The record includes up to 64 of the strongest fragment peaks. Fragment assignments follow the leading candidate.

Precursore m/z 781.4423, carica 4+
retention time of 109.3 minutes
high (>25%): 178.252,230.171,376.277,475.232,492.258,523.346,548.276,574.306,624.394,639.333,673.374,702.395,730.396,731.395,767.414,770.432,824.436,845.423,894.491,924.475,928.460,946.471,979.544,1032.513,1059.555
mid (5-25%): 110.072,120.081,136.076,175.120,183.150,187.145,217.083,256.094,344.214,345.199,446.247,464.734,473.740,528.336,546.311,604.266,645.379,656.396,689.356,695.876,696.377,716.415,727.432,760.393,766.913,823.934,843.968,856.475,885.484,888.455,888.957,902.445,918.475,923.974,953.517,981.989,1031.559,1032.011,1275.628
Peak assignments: 376.277 is y1 +K(tmt), 523.346 is y2 +F, 624.394 is y3 +T, 344.214 is b1 +(tmt)-N, 528.336 is b3 +LA, 656.396 is b4 +Q, 727.432 is b5 +A, 856.475 is b6 +E, 770.432 is b10^2+, 843.968 is b11^2+ +F, 894.491 is b12^2+ +T, 979.544 is b14^2+ +IG, 885.484 is b12-18^2+, 120.081 is F immonium, 230.171 is cleaved tag
Candidate: (tmt)-NLAQAEPK(tmt)NDFTIGIVDDVTFK(tmt)
Probability: 99%
Elemental formula: C133[13C]12H231N30[15N]3O42 | Theoretical neutral mass: 3121.7268 Da | Mass error: +4.3 ppm | Backbone bonds with an ion: 12 of 21 | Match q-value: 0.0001 | Protein match: Pyruvate:ferredoxin oxidoreductase (Dhaf_0054, B8FY18) | Protein positions: 379-400 | Organism: Desulfitobacterium hafniense | Observed mass: 3121.740 Da | Residues the ladder does not order: L2-A3, P7-D10, I13-G14, I15-V19

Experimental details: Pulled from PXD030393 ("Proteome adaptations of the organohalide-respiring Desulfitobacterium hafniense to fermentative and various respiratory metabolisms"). The origin of the sample is Desulfitobacterium hafniense DCB-2. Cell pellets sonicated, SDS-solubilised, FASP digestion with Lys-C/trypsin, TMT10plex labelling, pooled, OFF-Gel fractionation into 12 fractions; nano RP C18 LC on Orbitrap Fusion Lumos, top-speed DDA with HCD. Sample conditions: strain: DCB-2; material: cells; extract: OFF-Gel peptide fraction; fraction: 01. Protein digestion was performed with trypsin. The peptide ions were fragmented by HCD; the mass spectrometer was Orbitrap Fusion Lumos.